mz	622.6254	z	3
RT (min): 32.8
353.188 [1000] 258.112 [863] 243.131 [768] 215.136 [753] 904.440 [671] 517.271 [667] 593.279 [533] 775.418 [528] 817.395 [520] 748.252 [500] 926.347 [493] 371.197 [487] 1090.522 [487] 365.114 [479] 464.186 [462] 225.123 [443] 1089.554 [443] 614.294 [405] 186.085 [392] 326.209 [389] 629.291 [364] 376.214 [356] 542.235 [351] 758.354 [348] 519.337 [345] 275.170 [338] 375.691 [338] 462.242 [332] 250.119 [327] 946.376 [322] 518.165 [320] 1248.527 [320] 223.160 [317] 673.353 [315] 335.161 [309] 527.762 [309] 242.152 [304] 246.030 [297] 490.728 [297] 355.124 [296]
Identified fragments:
y2 275.170
y3 376.214
y6 775.418
y7 904.440
y9 1089.554
b2 243.131
b3 371.197
b2-H2O 225.123
b3-H2O 353.188
a2 215.136
Top hit: EIQENYGQEYVHTQK (99%)
Modified residues: none
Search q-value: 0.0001
Protein: Estradiol 17-beta-dehydrogenase 2 (Hsd17b2, Q62730)
Position in protein: 291-305
Precursor neutral mass: 1864.854 Da

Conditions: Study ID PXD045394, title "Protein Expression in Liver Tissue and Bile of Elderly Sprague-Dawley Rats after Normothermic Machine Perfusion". Sample source (organism): Rattus norvegicus. Conditions of this sample: strain: Sprague-Dawley; material: liver tissue. Protease used: trypsin. The experiment used impact II as its mass spectrometer.